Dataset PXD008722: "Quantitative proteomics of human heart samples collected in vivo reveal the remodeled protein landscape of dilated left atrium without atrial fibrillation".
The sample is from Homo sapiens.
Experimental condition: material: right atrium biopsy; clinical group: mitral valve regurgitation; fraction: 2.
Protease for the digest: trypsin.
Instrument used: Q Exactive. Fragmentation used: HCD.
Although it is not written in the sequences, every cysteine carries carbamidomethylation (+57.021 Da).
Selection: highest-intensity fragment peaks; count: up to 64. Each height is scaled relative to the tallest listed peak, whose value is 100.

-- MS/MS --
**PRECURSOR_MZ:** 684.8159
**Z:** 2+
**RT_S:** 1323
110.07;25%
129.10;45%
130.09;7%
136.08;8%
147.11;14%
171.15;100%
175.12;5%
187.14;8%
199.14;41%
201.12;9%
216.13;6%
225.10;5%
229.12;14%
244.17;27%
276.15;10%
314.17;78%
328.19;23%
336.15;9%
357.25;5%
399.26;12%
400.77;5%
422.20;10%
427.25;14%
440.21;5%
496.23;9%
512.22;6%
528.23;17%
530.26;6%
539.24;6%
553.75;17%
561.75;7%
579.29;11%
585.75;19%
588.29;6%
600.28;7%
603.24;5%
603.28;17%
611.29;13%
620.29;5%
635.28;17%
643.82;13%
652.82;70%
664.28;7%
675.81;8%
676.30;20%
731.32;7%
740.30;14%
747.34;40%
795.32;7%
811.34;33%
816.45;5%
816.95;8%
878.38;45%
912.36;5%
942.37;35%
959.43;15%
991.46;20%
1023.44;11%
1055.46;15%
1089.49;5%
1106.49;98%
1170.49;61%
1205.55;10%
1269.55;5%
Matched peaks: no ion series assigned
What it could be: not identified